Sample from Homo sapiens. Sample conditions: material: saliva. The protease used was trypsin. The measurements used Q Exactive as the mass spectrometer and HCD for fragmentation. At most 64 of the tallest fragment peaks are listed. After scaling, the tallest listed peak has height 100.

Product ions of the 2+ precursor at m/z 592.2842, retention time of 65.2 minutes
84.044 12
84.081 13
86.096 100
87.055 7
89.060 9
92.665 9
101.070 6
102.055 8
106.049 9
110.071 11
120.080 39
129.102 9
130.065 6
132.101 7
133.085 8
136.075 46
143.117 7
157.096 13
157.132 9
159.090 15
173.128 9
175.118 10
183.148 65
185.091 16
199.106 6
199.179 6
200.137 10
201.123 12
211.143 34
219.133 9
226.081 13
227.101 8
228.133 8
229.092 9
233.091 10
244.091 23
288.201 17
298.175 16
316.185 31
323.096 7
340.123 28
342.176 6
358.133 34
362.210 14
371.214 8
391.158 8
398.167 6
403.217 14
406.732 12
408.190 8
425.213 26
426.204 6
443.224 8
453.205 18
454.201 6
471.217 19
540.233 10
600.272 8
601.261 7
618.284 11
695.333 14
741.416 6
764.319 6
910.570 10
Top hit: ENNIFYSPIS (very strong, 99%)
Calculated mass: 1182.5557 Da; Precursor mass error: -1.6 ppm; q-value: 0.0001; Measured neutral mass: 1182.554 Da; Peptide ends: one end was not made by the enzyme; Stretches of unproven order: E1-N2
Peak identities:
84.044 12 Imm-E-H2O
84.081 13 ?
86.096 100 Imm-L/I
87.055 7 Imm-N
89.060 9 ?
92.665 9 ?
101.070 6 ?
102.055 8 a1
106.049 9 y1
110.071 11 ?
120.080 39 Imm-F
129.102 9 ?
130.065 6 ?
132.101 7 ?
133.085 8 ?
136.075 46 Imm-Y
143.117 7 ?
157.096 13 internal SP-CO
157.132 9 ?
159.090 15 ?
173.128 9 ?
175.118 10 ?
183.148 65 internal PI-CO
185.091 16 internal SP
199.106 6 ?
199.179 6 ?
200.137 10 internal NI-CO
201.123 12 y2-H2O
211.143 34 internal PI
219.133 9 y2
226.081 13 b2-H2O
227.101 8 ?
228.133 8 internal NI
229.092 9 internal NN
233.091 10 ?
244.091 23 b2
288.201 17 ?
298.175 16 y3-H2O
316.185 31 y3
323.096 7 ?
340.123 28 b3-H2O
342.176 6 internal NNI
358.133 34 b3
362.210 14 ?
371.214 8 ?
391.158 8 ?
398.167 6 internal FYS
403.217 14 y4
406.732 12 ?
408.190 8 ?
425.213 26 ?
426.204 6 ?
443.224 8 a4
453.205 18 b4-H2O
454.201 6 ?
471.217 19 b4
540.233 10 ?
600.272 8 b5-H2O
601.261 7 b5-NH3
618.284 11 b5
695.333 14 y6-H2O
741.416 6 ?
764.319 6 b6-NH3
910.570 10 ?